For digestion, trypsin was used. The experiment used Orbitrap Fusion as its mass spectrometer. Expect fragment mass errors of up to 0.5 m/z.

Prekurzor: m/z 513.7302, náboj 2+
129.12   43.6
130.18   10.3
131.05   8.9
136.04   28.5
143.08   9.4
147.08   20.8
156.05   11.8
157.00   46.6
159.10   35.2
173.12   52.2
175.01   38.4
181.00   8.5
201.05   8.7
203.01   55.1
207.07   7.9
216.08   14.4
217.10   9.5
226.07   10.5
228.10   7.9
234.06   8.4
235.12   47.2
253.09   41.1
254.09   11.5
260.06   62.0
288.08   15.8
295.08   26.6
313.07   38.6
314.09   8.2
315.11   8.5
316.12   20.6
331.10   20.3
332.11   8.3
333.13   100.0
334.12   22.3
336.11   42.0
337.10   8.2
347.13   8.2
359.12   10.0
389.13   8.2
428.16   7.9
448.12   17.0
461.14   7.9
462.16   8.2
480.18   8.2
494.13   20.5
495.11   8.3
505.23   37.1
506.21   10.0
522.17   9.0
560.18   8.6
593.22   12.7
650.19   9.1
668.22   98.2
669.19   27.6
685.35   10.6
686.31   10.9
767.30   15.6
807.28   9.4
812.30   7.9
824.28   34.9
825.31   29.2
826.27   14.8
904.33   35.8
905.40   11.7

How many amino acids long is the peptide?
Its length is 9 residues.

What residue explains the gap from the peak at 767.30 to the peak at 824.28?
Between the peaks lies a gap of 56.98, matching glycine (G), for which the residue mass is 57.02.

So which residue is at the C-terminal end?
Lysine [K].

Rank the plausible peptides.
SDGVYGDWK, almost certain

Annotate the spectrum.
y2 at 333.13, y5 at 668.22, b3 at 260.06, b2 at 203.01, y1-18 at 129.12, y4^2 at 253.09, a2 at 175.01, y4 at 505.23, imm(W) at 159.10, y7 at 824.28, imm(Y) at 136.04, y5+i at 669.19, y1 at 147.08, y2-17 at 316.12, a5 at 494.13, a4 at 331.10, y3 at 448.12, y6 at 767.30, y4+i at 506.21, b4 at 359.12, y7-17 at 807.28, y5-18 at 650.19, b5 at 522.17, y2-18 at 315.11, y8-18^2 at 461.14

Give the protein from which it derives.
Hemolysin-type calcium-binding region (Tery_0424, Q119E0), residues 548 to 556.

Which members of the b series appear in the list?
b2, b3, b4 and b5.